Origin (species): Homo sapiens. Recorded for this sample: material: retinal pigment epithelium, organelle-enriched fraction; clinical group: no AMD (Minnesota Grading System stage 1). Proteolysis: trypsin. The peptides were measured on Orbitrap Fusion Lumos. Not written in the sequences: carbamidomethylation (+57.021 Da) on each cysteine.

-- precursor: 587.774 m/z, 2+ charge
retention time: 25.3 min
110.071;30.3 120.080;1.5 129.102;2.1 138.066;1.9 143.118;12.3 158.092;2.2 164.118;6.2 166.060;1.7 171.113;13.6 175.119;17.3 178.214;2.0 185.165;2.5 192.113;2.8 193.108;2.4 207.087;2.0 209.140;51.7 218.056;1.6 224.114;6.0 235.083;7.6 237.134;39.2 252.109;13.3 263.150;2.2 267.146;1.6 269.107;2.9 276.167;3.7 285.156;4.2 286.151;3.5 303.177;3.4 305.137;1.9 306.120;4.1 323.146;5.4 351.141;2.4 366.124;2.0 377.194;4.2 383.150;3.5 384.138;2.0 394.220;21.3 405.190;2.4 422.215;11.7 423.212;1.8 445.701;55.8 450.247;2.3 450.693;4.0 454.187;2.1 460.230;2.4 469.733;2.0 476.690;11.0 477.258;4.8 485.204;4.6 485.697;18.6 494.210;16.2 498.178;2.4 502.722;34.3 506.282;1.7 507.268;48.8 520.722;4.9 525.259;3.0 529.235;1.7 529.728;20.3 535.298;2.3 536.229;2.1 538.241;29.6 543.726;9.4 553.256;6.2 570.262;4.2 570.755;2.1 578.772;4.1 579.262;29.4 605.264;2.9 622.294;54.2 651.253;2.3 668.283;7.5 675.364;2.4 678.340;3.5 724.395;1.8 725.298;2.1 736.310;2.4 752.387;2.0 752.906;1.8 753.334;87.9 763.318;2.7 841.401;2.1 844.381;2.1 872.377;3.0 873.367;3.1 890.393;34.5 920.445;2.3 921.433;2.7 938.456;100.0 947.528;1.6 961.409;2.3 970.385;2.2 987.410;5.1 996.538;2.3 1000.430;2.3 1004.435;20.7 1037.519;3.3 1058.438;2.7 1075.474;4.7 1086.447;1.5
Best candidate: VANHMDGFQR
Chance of being right: 99%
Modifications: none | Share of listed intensity explained: 65% | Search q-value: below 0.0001 | Neutral mass: 1173.533 Da | Order not fixed by the main ion series: none
Labelled peaks: {"175.119": "y1", "303.177": "y2", "450.247": "y3", "507.268": "y4", "622.294": "y5", "753.334": "y6", "890.393": "y7", "445.701": "y7 2+", "1004.435": "y8", "502.722": "y8 2+", "1075.474": "y9", "538.241": "y9 2+", "171.113": "b2", "285.156": "b3", "422.215": "b4", "553.256": "b5", "668.283": "b6", "725.298": "b7", "872.377": "b8", "1000.430": "b9", "158.092": "y1-NH3", "286.151": "y2-NH3", "605.264": "y5-NH3", "736.310": "y6-NH3", "873.367": "y7-NH3", "987.410": "y8-NH3", "494.210": "y8-NH3 2+", "1058.438": "y9-NH3", "529.235": "y9-H2O 2+", "529.728": "y9-NH3 2+", "267.146": "b3-H2O", "405.190": "b4-NH3", "536.229": "b5-NH3", "651.253": "b6-NH3", "143.118": "a2", "394.220": "a4", "525.259": "a5", "844.381": "a8", "578.772": "prec-H2O 2+", "579.262": "prec-NH3 2+", "224.114": "int NH-CO", "252.109": "int NH", "269.107": "int HM", "323.146": "int ANH", "383.150": "int NHM", "454.187": "int ANHM", "498.178": "int NHMD", "110.071": "imm. H", "120.080": "imm. F"}